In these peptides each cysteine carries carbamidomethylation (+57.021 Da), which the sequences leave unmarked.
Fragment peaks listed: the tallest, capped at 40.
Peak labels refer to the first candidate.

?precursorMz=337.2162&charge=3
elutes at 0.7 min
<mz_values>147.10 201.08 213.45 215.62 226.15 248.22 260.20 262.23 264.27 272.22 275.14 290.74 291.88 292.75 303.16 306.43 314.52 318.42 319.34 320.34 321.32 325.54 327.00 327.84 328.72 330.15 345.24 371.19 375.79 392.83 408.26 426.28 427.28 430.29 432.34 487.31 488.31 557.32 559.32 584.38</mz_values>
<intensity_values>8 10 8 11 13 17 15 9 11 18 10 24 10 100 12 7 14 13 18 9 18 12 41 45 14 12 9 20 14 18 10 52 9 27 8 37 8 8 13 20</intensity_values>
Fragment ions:
147.10  y1+
226.15  b2+
260.20  y2+
262.23  b5++
290.74  b6++
292.75  y6++
319.34  b7++
375.79  b8++
392.83  y8++
408.26  b4-H2O+
426.28  b4+
427.28  b4+ M+1
430.29  y4+
432.34  b9++ or y9-H2O++
487.31  y5+
488.31  y5+ M+1
584.38  y6+
Suggested sequence: KPISPGGLLK
Confidence in the match: 0.99
Modifications: none
Chemical formula: C47H84N12O12
Calculated mass: 1008.6332 Da
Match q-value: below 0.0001

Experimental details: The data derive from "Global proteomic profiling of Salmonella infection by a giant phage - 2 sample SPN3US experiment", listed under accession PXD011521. Digest: trypsin. Acquisition instrument: LTQ Orbitrap Velos. Fragments were measured at unit resolution, so match them within 0.5 m/z.